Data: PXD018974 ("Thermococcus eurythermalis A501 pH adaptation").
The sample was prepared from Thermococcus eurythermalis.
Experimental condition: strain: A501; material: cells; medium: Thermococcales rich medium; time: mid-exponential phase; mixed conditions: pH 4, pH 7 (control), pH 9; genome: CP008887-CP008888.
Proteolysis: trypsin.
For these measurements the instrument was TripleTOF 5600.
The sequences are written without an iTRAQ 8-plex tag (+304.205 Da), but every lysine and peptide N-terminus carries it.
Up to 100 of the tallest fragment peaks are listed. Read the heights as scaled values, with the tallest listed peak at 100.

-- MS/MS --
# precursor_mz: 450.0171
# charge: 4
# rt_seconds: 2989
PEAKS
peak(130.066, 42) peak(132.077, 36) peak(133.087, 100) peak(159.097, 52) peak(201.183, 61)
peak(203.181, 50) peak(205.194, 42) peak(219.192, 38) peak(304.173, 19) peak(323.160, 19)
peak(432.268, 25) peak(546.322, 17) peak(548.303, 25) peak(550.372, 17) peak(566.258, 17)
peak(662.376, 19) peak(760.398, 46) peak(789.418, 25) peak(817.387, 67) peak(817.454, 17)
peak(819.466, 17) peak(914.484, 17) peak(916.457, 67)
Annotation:
b5 817.387
b6 916.457
b4 760.398
b2 548.303
y2 550.372
Suggested sequence: WGPDGVFAIVK (0.99)
Modifications: only the fixed ones; Formula: C72[13C]14H133N19[15N]2O20; Calculated monoisotopic mass: 1796.0446 Da; Matched intensity: 27%; Bonds covered: 5 of 10; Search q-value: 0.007; Source protein: Cytidylate kinase (cmk, A0A097QTI7); Location: 161-171; Species: Thermococcus eurythermalis; Measured neutral mass: 1796.039 Da; Stretches of unproven order: W1-G2, P3-D4, F7-I9, V10-K11